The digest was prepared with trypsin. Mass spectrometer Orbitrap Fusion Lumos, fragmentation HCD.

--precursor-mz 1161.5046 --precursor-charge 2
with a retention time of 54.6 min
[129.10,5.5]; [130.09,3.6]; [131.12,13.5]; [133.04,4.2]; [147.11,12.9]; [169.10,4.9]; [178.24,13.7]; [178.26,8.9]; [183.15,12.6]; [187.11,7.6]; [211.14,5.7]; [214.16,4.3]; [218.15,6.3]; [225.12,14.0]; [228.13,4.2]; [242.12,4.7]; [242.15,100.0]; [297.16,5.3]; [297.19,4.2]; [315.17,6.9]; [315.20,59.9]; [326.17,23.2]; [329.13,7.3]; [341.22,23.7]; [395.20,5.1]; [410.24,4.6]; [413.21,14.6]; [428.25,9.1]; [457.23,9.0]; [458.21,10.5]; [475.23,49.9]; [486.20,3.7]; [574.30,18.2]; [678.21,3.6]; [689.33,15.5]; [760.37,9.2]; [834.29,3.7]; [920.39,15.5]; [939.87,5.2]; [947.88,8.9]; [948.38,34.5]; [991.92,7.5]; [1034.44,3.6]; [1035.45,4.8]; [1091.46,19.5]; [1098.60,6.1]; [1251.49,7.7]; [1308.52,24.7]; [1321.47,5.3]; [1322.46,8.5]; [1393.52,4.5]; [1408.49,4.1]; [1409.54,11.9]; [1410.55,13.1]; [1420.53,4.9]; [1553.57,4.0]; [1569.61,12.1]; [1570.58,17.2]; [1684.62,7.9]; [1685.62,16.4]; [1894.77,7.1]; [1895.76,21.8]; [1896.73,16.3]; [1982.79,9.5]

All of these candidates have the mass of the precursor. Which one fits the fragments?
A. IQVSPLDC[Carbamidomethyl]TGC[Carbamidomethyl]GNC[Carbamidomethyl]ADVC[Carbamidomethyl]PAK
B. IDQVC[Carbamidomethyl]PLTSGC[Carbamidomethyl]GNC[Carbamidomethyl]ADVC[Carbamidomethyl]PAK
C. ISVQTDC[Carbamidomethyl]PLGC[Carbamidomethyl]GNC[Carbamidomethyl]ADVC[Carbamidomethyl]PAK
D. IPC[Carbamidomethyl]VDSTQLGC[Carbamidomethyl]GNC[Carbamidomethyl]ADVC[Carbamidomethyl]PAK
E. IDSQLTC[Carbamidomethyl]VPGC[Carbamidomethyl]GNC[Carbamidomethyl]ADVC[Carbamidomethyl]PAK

A - IQVSPLDC[Carbamidomethyl]TGC[Carbamidomethyl]GNC[Carbamidomethyl]ADVC[Carbamidomethyl]PAK.

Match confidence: 99%
Peak annotations:
242.15 → b2
315.20 → y3
475.23 → y4
1308.52 → y12
341.22 → b3
326.17 → int PLD
1091.46 → y10
574.30 → y5
920.39 → y8
689.33 → y6
413.21 → int SPLD
225.12 → b2-NH3
147.11 → y1
183.15 → int PL-CO
1569.61 → y14
458.21 → y4-NH3
760.37 → y7
428.25 → b4
457.23 → y4-H2O
947.88 → y17++
1684.62 → y15
1251.49 → y11
187.11 → int VS
329.13 → int C[Carbamidomethyl]PA
1894.77 → y17
315.17 → int QVS
218.15 → y2
211.14 → int PL
129.10 → y1-H2O
297.16 → int QVS-H2O
169.10 → int PA
410.24 → b4-H2O
214.16 → a2
297.19 → y3-H2O
133.04 → Imm-C(cam)
228.13 → int QV
834.29 → y15-NH3++
486.20 → int PLDC[Carbamidomethyl]
1034.44 → y9
130.09 → y1-NH3